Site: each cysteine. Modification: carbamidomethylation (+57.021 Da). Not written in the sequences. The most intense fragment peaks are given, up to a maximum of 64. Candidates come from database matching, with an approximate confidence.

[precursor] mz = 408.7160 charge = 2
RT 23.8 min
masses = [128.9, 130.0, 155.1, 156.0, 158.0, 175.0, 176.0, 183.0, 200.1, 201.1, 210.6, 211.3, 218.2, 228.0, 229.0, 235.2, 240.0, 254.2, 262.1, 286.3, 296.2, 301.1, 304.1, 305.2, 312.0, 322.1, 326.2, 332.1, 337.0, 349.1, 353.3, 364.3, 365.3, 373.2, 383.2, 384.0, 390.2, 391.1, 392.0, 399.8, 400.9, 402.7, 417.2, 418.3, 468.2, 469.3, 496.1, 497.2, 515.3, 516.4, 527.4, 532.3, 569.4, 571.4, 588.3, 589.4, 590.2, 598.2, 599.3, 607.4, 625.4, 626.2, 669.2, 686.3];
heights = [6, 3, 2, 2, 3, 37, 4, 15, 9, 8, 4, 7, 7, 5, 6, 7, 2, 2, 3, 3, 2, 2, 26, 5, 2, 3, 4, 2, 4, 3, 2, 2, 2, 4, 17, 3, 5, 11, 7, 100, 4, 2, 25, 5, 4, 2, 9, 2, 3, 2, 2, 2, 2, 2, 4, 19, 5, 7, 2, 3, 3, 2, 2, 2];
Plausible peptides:
* QVGDLER | 99%
Mods: none; Elemental formula: C33H57N11O13; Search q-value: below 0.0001; Source protein: DNA mismatch repair protein MutS (mutS, Q9S6P8); Protein positions: 344-350; Precursor neutral mass: 815.417 Da
Identified fragments:
- prec-H2O++, 399.8
- y1, 175.0
- y2, 304.1
- y3, 417.2
- y5, 589.4
- b4-NH3, 383.2
- b5-NH3, 496.1
- a2, 200.1
- b2, 228.0
- y3 13C, 418.3
- y5 13C, 590.2
- b4-NH3 13C, 384.0
- y1-NH3, 158.0
- b5-NH3 13C, 497.2

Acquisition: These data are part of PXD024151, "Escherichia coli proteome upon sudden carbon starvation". The sample was prepared from Escherichia coli. Proteins were digested with trypsin. The spectra come from LTQ Orbitrap Elite, and fragmentation was by CID. Fragments were measured at unit resolution, so match them within 0.5 m/z.